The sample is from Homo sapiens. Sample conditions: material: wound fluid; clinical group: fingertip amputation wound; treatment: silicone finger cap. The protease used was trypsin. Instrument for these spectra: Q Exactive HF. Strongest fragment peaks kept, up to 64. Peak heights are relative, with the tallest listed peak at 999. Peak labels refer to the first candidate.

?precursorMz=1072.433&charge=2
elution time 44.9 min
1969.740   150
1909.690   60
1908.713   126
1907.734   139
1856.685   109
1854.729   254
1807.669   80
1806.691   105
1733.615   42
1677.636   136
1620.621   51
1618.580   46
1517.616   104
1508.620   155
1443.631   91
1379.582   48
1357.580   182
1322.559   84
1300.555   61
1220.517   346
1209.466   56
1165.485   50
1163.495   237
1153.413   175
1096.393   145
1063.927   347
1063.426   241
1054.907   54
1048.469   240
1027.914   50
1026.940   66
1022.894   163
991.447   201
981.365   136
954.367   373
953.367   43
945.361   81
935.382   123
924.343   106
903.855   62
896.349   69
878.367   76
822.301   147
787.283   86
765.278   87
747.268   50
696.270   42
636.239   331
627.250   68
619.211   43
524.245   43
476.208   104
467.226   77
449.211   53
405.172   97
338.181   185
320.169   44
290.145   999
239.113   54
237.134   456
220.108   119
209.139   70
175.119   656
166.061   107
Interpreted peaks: y(1) 175.119, y(2) 290.145, y(3) 405.172, y(4) 476.208, y(5) 636.239, y(6) 822.301, y(7) 935.382, y(8) 1048.469, y(9) 1163.495, y(10) 1220.517, y(11) 1357.580, y(12) 1517.616, y(13) 1677.636, y(14) 1806.691, y(15) 1907.734, y(15)^2+ 954.367, y(16)^2+ 1022.894, b(2) 237.134, b(3) 338.181, b(4) 467.226, b(5) 627.250, b(6) 787.283, b(7) 924.343, b(8) 981.365, b(9) 1096.393, b(10) 1209.466, b(11) 1322.559, b(12) 1508.620, b(15) 1854.729, b(16) 1969.740, y(5)-NH3 619.211, y(15)-H2O^2+ 945.361, b(3)-H2O 320.169, b(4)-H2O 449.211, a(2) 209.139, a(7) 896.349, a(8) 953.367, prec-H2O^2+ 1063.426, prec-NH3^2+ 1063.927, int(HT) 239.113
Proposed peptides: {"VHTEC[+57.0215]C[+57.0215]HGDLLE[+57.0215]C[+57.0215]ADDR": 0.60, "VHTEC[+57.0215]C[+57.0215]HGD[+57.0215]LLEC[+57.0215]ADDR": 0.10}
Observed mass: 2142.851 Da